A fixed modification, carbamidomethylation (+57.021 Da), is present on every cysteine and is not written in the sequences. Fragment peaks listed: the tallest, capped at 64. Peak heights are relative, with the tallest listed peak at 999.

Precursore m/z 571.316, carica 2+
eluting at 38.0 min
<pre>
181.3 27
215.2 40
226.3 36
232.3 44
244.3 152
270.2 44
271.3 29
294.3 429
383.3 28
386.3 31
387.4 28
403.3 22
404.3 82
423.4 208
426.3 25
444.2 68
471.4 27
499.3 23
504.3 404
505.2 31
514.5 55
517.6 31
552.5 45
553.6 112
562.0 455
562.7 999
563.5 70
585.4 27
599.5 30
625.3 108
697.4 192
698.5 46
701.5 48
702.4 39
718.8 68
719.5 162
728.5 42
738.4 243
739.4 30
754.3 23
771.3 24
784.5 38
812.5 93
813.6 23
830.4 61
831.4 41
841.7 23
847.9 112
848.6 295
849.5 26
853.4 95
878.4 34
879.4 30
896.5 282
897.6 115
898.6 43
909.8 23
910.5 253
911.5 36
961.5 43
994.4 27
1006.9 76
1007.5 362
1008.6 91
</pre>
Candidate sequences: {"K(+6.02)PGDLSDELR(+6.02)": "secure"}
Modifications: a heavy SILAC label on K1 and a heavy SILAC label on R10; Organism: Mus musculus; Precursor neutral mass: 1140.617 Da
Marked peaks:
<pre>
181.3 27 "y1"
215.2 40 "b2-NH3"
226.3 36 "n/a"
232.3 44 "b2"
244.3 152 "n/a"
270.2 44 "n/a"
271.3 29 "n/a"
294.3 429 "y2"
383.3 28 "n/a"
386.3 31 "b4-H2O"
387.4 28 "n/a"
403.3 22 "n/a"
404.3 82 "b4"
423.4 208 "y3"
426.3 25 "n/a"
444.2 68 "n/a"
471.4 27 "n/a"
499.3 23 "b5-H2O"
504.3 404 "y9++"
505.2 31 "n/a"
514.5 55 "n/a"
517.6 31 "n/a"
552.5 45 "n/a"
553.6 112 "n/a"
562.0 455 "n/a"
562.7 999 "precursor-H2O++"
563.5 70 "n/a"
585.4 27 "n/a"
599.5 30 "n/a"
625.3 108 "y5"
697.4 192 "n/a"
698.5 46 "n/a"
701.5 48 "b7-H2O"
702.4 39 "n/a"
718.8 68 "n/a"
719.5 162 "b7"
728.5 42 "n/a"
738.4 243 "y6"
739.4 30 "y6 isotope"
754.3 23 "n/a"
771.3 24 "n/a"
784.5 38 "n/a"
812.5 93 "n/a"
813.6 23 "n/a"
830.4 61 "b8-H2O"
831.4 41 "n/a"
841.7 23 "n/a"
847.9 112 "n/a"
848.6 295 "b8"
849.5 26 "b8 isotope"
853.4 95 "y7"
878.4 34 "n/a"
879.4 30 "n/a"
896.5 282 "n/a"
897.6 115 "n/a"
898.6 43 "n/a"
909.8 23 "n/a"
910.5 253 "y8"
911.5 36 "y8 isotope"
961.5 43 "b9"
994.4 27 "n/a"
1006.9 76 "n/a"
1007.5 362 "y9"
1008.6 91 "y9 isotope"
</pre>

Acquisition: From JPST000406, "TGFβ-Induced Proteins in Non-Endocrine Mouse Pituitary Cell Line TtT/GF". The sample was prepared from Mus musculus. Sample conditions: strain: TtT/GF; material: cultured cells; silac mix: vehicle (light) and TGFβ (heavy); fraction: fraction 4. Digestion: trypsin. MS instrument: LTQ Orbitrap. Low-resolution MS/MS; allow 0.5 m/z on fragment masses.